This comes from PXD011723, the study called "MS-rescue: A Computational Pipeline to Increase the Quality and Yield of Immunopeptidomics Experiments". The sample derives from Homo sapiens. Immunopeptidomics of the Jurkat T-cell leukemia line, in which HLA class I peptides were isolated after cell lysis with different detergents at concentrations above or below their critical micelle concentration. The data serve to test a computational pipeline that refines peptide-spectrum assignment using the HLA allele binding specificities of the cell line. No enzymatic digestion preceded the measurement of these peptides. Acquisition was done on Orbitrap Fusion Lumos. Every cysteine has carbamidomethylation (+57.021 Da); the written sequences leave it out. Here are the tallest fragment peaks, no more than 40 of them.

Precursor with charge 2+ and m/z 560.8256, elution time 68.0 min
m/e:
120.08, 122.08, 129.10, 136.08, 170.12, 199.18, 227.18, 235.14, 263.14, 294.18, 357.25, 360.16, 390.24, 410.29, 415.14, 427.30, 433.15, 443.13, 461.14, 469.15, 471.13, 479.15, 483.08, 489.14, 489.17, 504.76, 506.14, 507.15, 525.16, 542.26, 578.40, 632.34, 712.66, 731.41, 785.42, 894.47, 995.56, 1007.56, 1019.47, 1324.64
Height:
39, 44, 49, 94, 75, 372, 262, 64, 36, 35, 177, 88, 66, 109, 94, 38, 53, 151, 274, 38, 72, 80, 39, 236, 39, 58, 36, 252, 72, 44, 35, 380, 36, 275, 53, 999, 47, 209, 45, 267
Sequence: ILYVGSMPLK
Chance of being right: 0.99
Calculated mass: 1119.6362 Da; Mass error: +0.4 ppm; Share of listed intensity explained: 55%; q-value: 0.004; From protein: Exosome complex component CSL4 (EXOSC1, Q9Y3B2); Protein positions: 87-96; Neutral mass: 1119.637 Da
Peak identities:
* 894.47 = y8+
* 632.34 = y6+
* 199.18 = a2+
* 731.41 = y7+
* 227.18 = b2+
* 1007.56 = y9+
* 357.25 = y3+
* 136.08 = immonium Y
* 390.24 = b3+
* 235.14 = int. YV-CO
* 129.10 = y1-H2O+
* 263.14 = int. YV